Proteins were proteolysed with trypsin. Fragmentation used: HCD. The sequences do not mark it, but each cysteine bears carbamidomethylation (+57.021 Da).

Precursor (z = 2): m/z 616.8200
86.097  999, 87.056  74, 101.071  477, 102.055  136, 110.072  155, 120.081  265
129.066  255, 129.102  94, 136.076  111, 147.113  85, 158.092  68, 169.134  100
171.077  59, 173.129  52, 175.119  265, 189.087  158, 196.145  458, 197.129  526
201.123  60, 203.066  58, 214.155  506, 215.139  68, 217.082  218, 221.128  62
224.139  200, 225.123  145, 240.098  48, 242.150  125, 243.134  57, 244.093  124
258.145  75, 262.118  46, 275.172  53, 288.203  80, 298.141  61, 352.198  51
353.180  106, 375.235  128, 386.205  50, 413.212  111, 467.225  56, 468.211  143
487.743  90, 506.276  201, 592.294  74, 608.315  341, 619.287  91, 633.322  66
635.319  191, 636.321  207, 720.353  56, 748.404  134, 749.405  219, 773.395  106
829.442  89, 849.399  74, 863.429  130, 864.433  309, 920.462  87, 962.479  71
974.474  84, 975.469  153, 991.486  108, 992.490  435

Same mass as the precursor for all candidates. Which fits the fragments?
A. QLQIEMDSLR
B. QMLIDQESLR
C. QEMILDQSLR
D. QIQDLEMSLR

Best fit: D
b and y ions matched: 6 for A, 3 for B, 3 for C and 9 for D.

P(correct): 99%
Identified fragments: y1 (175.119), y2 (288.203), y3 (375.235), y4 (506.276), y5 (635.319), y6 (748.404), y7 (863.429), y8 (991.486), b2 (242.150), y1-NH3 (158.092), b2-H2O (224.139), b2-NH3 (225.123), b3-H2O (352.198), b3-NH3 (353.180), b4-H2O (467.225), b4-NH3 (468.211), a1 (101.071), a2 (214.155), internal-SL-CO (173.129), internal-SL (201.123), internal-LE-CO (215.139), internal-LE (243.134), internal-QD (244.093), imm(L/I) (86.097), imm(E) (102.055)